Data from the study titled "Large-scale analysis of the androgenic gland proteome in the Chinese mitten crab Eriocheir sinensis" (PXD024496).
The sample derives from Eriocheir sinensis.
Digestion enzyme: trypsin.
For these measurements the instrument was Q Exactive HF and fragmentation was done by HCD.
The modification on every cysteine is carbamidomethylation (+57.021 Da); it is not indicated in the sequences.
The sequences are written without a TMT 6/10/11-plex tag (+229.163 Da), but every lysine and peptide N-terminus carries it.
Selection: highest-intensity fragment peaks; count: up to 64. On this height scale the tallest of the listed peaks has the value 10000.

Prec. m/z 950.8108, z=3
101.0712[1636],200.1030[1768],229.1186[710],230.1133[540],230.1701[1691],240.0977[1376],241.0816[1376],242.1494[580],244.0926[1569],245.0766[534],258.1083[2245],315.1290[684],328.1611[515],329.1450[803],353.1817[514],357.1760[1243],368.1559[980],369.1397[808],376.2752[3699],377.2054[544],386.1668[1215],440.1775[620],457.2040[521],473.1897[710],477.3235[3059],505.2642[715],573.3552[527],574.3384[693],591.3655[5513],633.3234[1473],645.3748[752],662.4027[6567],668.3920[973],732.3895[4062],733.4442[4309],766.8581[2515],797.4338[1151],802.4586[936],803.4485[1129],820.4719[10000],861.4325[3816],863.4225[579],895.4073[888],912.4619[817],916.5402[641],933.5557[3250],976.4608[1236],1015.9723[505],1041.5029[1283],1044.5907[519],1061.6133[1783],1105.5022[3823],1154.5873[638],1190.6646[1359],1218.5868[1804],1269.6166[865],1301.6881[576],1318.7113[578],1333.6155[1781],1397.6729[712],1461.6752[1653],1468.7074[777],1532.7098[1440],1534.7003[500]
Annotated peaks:
- 101.0712: imm Q
- 200.1030: int. QA
- 229.1186: int. VE
- 230.1133: int. SAA
- 230.1701: whole tag
- 240.0977: int. QE-H2O
- 242.1494: int. QL
- 244.0926: int. DQ
- 245.0766: int. EN(+0.98)
- 258.1083: int. QE
- 315.1290: int. DQA
- 328.1611: int. QAQ
- 329.1450: int. AQE
- 357.1760: int. QVE
- 368.1559: int. QEQ-H2O
- 376.2752: y1
- 377.2054: b1
- 386.1668: int. QEQ
- 457.2040: int. QAQE
- 473.1897: int. VEN(+0.98)E
- 477.3235: y2
- 505.2642: b2
- 573.3552: y3-H2O
- 574.3384: y3-NH3
- 591.3655: y3
- 633.3234: b3
- 645.3748: y4-NH3
- 662.4027: y4
- 668.3920: b4-CH4SO
- 732.3895: b4
- 733.4442: y5
- 797.4338: b5-CH4SO
- 802.4586: y6-H2O
- 803.4485: y6-NH3
- 820.4719: y6
- 861.4325: b5
- 912.4619: b6-CH4SO
- 933.5557: y7
- 976.4608: b6
- 1041.5029: b7-CH4SO
- 1044.5907: y8-NH3
- 1061.6133: y8
- 1105.5022: b7
- 1154.5873: b8-CH4SO
- 1190.6646: y9
- 1218.5868: b8
- 1269.6166: b9-CH4SO
- 1301.6881: y10-NH3
- 1318.7113: y10
- 1333.6155: b9
- 1397.6729: b10-CH4SO
- 1461.6752: b10
- 1468.7074: b11-CH4SO
- 1532.7098: b11
Best candidate: M(+15.99)QQVEN(+0.98)ELDQAQEQLSAANTK - 99%
Modified residues: oxidation on M1 and deamidation on N6 | Chemical formula: C112[13C]8H198N30[15N]2O45S | Precursor error: -0.5 ppm | Bond coverage: 20 of 20 | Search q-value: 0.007 | Measured neutral mass: 2849.411 Da | Residues the ladder does not order: none